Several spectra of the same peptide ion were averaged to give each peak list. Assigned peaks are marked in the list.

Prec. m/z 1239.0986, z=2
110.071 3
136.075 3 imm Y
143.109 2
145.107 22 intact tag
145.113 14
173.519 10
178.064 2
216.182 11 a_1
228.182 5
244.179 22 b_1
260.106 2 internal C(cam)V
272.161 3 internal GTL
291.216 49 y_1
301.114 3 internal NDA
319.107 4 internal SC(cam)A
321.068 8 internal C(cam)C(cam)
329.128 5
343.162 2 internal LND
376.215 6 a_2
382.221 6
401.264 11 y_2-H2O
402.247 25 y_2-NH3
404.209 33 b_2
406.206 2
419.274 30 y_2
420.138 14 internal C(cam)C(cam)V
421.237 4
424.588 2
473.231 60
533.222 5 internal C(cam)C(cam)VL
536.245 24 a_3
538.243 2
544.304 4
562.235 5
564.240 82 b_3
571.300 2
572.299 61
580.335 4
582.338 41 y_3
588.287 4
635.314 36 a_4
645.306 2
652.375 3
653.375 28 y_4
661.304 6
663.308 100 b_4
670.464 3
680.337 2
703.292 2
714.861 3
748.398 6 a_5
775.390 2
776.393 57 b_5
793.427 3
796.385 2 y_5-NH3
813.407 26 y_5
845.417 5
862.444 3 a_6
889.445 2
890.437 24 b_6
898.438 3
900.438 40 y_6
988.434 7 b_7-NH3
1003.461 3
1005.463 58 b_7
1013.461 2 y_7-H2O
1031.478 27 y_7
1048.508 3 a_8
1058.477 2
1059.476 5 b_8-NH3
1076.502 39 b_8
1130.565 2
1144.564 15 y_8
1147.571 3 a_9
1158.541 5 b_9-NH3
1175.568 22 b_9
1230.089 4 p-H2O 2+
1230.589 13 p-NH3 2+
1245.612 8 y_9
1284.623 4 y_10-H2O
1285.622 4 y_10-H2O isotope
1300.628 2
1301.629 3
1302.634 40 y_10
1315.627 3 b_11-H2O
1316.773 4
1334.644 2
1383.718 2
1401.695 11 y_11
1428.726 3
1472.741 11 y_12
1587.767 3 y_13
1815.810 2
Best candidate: (itraq4)-VC(cam)C(cam)VLNDAVGTLMSC(cam)AYQK(itraq4)
Estimated confidence: 99%
Theoretical neutral mass: 2476.1826 Da | Intensity explained: 80% | Bond coverage: 18 of 18

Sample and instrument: Species sampled: Plasmodium falciparum. Peptides were fragmented with HCD.